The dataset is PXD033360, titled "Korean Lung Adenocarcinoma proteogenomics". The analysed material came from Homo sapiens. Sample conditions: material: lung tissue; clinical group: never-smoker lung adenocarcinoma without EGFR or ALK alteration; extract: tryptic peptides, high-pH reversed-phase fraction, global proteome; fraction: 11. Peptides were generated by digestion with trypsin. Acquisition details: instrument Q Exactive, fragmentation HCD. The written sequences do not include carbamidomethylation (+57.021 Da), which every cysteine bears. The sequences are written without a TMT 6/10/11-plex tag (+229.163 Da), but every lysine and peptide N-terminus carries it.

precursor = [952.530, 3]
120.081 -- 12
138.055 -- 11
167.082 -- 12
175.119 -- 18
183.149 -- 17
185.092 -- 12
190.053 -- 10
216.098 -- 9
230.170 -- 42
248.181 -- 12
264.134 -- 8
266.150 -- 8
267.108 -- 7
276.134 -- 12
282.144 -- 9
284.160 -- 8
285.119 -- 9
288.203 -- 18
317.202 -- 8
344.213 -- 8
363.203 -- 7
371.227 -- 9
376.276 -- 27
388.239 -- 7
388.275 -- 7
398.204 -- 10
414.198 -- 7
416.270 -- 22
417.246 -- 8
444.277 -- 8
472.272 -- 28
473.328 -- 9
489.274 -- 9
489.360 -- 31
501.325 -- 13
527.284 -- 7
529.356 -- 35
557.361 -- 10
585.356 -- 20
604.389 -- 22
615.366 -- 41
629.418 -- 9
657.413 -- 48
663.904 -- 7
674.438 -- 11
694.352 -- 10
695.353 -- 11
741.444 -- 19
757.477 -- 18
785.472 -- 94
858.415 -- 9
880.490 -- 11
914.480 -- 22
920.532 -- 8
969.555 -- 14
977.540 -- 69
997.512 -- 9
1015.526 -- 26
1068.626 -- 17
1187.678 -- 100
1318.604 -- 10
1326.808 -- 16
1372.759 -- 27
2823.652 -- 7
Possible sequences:
  SVLQQPSVNTSIGQPLPSTQLYLR (confident, 99%)
Chemical formula: C124[13C]4H212N33[15N]O39
Calculated monoisotopic mass: 2854.5755 Da
Intensity explained: 55%
Bond coverage: 13 of 23
Measured neutral mass: 2854.568 Da
Residues the ladder does not order: P6-S7, N9-I12, G13-Q14, P15-L16, S18-Y22
Fragment assignments: y10 = 1187.678, b5 = 785.472, y8 = 977.540, b4 = 657.413, cleaved tag = 230.170, b3 = 529.356, y12 = 1372.759, b2 = 416.270, y1 = 175.119, y2 = 288.203, a5 = 757.477, b8 = 1068.626, b7 = 969.555, internal PS-H2O = 167.082, internal PS = 185.092, y7 = 880.490, internal PSVN = 398.204, y8^2 = 489.274, internal NT = 216.098, a4 = 629.418, b1 = 317.202, internal PSV-H2O = 266.150, internal PSV = 284.160, a2 = 388.275, internal PSTQL = 527.284, internal PSTQ = 414.198